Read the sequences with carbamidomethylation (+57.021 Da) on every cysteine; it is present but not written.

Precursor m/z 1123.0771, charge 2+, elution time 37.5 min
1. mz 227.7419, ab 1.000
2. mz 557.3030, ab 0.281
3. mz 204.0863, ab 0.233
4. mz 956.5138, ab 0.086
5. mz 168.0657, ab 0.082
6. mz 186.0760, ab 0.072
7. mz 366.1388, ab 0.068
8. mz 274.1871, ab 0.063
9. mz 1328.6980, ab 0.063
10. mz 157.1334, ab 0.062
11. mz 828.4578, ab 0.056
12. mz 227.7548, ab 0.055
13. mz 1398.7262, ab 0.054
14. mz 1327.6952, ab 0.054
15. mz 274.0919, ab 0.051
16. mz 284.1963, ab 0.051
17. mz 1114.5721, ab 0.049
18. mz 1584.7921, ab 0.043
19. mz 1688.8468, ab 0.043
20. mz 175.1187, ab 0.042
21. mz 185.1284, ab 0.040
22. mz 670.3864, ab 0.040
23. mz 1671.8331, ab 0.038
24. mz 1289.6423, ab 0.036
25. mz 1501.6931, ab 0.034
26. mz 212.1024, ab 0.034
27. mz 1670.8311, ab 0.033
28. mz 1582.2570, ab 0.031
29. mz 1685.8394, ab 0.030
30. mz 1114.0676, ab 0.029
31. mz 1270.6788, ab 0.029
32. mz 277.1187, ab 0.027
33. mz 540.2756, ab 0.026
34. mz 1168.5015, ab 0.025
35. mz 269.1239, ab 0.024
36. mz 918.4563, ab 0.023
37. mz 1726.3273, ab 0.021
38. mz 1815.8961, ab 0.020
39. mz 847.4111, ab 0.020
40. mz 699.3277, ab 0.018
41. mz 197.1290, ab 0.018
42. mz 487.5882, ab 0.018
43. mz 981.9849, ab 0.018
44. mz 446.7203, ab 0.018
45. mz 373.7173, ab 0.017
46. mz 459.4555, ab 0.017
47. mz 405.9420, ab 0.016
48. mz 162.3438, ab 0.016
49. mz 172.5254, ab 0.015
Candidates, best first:
1) AIVFETGEAGSNLGAGTLPGEVR: 99%
Mods: none
Calculated monoisotopic mass: 2244.1386 Da
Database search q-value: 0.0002
Measured neutral mass: 2244.140 Da
Residues the ladder does not order: A1-I2, F4-E5, G7-E8, S11-L13, G14-A15, G16-T17, P19-E21
What each peak is:
175.1187,y1+
274.1871,y2+
557.3030,y5+
670.3864,y6+
828.4578,y8+
956.5138,y10+
1270.6788,y13+
1327.6952,y14+
1398.7262,y15+
1584.7921,y17+
1685.8394,y18+
185.1284,b2+
284.1963,b3+
847.4111,b8+
918.4563,b9+
1289.6423,b13+
1688.8468,b18+
540.2756,y5-NH3+
1670.8311,b18-H2O+
1671.8331,b18-NH3+
157.1334,a2+
1114.0676,p-H2O++
1114.5721,p-NH3++
1328.6980,y14+ isotope

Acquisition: Peptides were produced with trypsin as the protease. Precursor fragmentation: HCD.